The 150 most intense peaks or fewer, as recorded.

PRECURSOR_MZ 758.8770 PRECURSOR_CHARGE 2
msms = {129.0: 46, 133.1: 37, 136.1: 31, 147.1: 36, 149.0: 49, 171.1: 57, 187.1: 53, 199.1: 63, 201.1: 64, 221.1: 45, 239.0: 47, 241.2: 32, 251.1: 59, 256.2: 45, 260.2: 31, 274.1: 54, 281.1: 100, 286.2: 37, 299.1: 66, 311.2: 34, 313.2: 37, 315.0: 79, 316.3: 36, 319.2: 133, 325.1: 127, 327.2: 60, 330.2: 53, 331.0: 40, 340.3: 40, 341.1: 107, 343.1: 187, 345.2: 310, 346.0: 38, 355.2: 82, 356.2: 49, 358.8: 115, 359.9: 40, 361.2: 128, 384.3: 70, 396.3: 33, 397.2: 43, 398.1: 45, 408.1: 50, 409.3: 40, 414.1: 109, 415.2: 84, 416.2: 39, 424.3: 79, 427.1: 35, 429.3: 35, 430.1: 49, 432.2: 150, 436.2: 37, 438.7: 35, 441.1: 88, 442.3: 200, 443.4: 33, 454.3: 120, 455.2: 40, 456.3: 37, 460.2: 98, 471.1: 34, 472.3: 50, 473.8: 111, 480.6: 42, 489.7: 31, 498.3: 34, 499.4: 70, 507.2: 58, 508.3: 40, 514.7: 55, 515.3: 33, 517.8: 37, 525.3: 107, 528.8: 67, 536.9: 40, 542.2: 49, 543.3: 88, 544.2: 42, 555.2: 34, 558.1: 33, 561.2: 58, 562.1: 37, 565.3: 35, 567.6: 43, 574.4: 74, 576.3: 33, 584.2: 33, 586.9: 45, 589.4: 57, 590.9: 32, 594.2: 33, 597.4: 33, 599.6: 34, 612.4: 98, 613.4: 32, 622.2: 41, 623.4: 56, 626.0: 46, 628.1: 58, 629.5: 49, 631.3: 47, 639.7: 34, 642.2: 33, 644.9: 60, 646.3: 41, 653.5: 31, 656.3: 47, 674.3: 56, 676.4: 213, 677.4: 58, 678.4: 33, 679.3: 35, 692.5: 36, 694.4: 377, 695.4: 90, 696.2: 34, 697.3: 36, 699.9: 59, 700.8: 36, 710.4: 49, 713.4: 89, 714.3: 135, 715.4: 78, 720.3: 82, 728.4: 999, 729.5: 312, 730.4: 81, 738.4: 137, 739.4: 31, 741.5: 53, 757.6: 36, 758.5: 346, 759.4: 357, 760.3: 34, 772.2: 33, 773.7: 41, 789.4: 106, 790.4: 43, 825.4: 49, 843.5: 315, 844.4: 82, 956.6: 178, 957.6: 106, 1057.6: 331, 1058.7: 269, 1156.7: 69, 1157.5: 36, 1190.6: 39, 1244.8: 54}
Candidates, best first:
  TN(deam)GSVTIDPGTQPTK, 0.98
Modifications: deamidation on N2 | Molecular formula: C63H105N17O26 | Monoisotopic mass: 1515.7417 Da | Error: -1.5 ppm | Share of listed intensity explained: 39% | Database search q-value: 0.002 | Organism: Ruminiclostridium cellulolyticum
Fragment annotation:
mz,ion
147.1,y1 +K
345.2,y3 +PT
574.4,y5 +TQ
631.3,y6 +G
728.4,y7 +P
843.5,y8 +D
956.6,y9 +I
1057.6,y10 +T
1156.7,y11 +V
274.1,b3 +TN(deam)G
361.2,b4 +S
460.2,b5 +V
561.2,b6 +T
674.3,b7 +I
789.4,b8 +D
327.2,y3-H2O
710.4,y7-H2O
825.4,y8-H2O
199.1,b2-H2O
256.2,b3-H2O
343.1,b4-H2O
442.3,b5-H2O
543.3,b6-H2O
656.3,b7-H2O
432.2,a5
443.4,b5-H2O M+1
729.5,y7 M+1
790.4,b8 M+1
844.4,y8 M+1
957.6,y9 M+1
1058.7,y10 M+1
1157.5,y11 M+1

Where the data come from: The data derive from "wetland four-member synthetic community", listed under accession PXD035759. Digestion of the proteins employed trypsin. Note that the data were acquired on LTQ Orbitrap Elite with HCD fragmentation. Fragment tolerance: 0.5 m/z.